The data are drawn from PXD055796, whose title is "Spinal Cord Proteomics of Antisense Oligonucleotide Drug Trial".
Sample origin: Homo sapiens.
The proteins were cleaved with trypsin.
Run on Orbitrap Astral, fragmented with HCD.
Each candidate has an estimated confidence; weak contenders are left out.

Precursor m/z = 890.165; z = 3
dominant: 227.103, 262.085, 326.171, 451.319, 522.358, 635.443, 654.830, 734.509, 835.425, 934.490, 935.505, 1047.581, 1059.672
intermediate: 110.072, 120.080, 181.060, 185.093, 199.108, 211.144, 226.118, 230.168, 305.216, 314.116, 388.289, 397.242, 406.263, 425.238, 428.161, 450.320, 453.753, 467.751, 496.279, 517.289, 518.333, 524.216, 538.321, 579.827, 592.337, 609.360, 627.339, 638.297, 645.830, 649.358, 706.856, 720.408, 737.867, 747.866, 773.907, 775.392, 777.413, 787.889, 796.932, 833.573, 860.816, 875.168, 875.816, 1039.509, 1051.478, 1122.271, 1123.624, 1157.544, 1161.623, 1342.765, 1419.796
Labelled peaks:
mz,ion
451.32,y1 +K[TMTpro]
522.36,y2 +A
635.44,y3 +L
734.51,y4 +V
833.57,y5 +V
1059.67,y7 +PE
406.26,b1 +[TMTpro]-T
592.34,b2 +W
649.36,b3 +G
720.41,b4 +A
835.43,b5 +D
934.49,b6 +V
1047.58,b7 +I
1161.62,b8 +N
1123.62,y18-NH3²⁺
199.11,internal PE-CO
227.10,internal PE
262.09,internal NM[Oxidation]
326.17,internal VPE
425.24,internal VPEV
538.32,internal PEVVL
609.36,internal PEVVLA
305.22,tag ion
Likeliest peptide: [TMTpro]-TWGADVINM[Oxidation]TTVPEVVLAK[TMTpro] [99%]
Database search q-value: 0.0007 | From protein: S-methyl-5'-thioadenosine phosphorylase (MTAP, Q13126) | Location: 188-206 | Taxon: Homo sapiens | Measured neutral mass: 2667.473 Da | Residues whose order the peaks leave open: M9-V12, P13-E14